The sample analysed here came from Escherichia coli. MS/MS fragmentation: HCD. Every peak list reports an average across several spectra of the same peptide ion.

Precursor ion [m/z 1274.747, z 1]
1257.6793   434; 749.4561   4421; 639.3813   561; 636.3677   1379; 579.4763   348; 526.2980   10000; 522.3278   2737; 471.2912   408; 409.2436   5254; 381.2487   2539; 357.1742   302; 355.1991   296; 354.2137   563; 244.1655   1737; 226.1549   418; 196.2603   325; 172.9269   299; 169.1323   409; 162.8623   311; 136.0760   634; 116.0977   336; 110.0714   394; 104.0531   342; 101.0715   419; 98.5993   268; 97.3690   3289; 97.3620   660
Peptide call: Q(-17.03)ALILNLPGQPK (90%)
Theoretical neutral mass: 1273.7394 Da; Explained intensity: 77%; Backbone bonds with an ion: 5 of 11; Protein: Molybdopterin adenylyltransferase (mog, P0AF03); Protein positions: 126-137; Protein's organism: Escherichia coli
Peak identities:
101.0715 immonium Q
226.1549 y2-H2O
244.1655 y2
354.2137 y3-H2O
381.2487 a4
409.2436 b4
522.3278 b5
526.2980 y5
636.3677 b6
639.3813 y6
749.4561 b7